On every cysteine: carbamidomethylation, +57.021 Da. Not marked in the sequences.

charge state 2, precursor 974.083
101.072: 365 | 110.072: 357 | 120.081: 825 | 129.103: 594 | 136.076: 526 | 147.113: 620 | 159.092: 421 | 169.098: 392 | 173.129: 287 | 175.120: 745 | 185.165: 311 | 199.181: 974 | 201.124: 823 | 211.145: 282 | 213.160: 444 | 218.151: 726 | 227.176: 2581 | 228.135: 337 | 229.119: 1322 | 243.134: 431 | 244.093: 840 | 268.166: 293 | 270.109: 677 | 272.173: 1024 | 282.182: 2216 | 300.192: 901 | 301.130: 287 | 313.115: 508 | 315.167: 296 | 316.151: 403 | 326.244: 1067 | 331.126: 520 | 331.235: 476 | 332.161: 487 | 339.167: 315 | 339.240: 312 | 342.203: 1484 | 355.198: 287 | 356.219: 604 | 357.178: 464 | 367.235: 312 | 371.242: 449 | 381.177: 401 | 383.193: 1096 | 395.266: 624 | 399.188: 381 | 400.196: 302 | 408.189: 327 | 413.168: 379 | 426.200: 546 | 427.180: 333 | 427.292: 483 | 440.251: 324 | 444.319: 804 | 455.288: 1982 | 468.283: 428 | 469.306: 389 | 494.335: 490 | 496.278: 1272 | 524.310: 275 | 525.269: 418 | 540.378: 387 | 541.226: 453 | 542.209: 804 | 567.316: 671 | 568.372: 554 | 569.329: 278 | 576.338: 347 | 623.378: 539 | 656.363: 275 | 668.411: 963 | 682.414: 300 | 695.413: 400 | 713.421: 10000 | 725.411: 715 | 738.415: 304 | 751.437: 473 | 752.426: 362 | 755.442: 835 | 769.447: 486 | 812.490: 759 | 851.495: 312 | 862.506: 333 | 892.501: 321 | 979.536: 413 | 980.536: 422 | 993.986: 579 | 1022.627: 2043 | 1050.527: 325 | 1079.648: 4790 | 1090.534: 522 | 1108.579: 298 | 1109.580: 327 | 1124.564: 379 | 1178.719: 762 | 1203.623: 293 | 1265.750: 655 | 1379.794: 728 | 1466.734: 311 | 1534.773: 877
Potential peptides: {"LLVELNSVGPLVPGDLIAK": "very strong, 99%"}
Mods: none; Calculated monoisotopic mass: 1946.1452 Da; Explained intensity: 60%; Protein: Paladin (Pald1, P70261); Taxon: Mus musculus
Fragment ions:
ion	m/z
y1-H2O	129.103
y1	147.113
internal-LV-CO	185.165
a2	199.181
y2-NH3	201.124
internal-PL	211.145
internal-LV	213.160
y2	218.151
b2	227.176
internal-LN	228.135
internal-VE	229.119
internal-EL	243.134
internal-GPL	268.166
internal-PGD	270.109
internal-LNS	315.167
b3	326.244
y3	331.235
internal-ELN-H2O	339.167
internal-LVE	342.203
internal-ELN	357.178
internal-VGPL	367.235
internal-PGDL	383.193
y4-NH3	427.292
y4	444.319
b4	455.288
internal-PGDLI	496.278
a5	540.378
internal-PGDLIA	567.316
b5	568.372
b6	682.414
y7-H2O	695.413
y7	713.421
b7-H2O	751.437
b7-NH3	752.426
b7	769.447
y8	812.490
b8-NH3	851.495
y10	1022.627
y11	1079.648
y12	1178.719
y13	1265.750
y14	1379.794

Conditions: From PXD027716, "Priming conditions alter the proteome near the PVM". This one is from Mus musculus. Conditions of this sample: strain: T. gondii ME49 expressing GFP and luciferase; material: bone marrow-derived dendritic cells; treatment: Toxoplasma gondii infection; time: 2 h post-infection. Proteins were proteolysed with trypsin. Fragmentation by HCD; spectra measured on Q Exactive HF.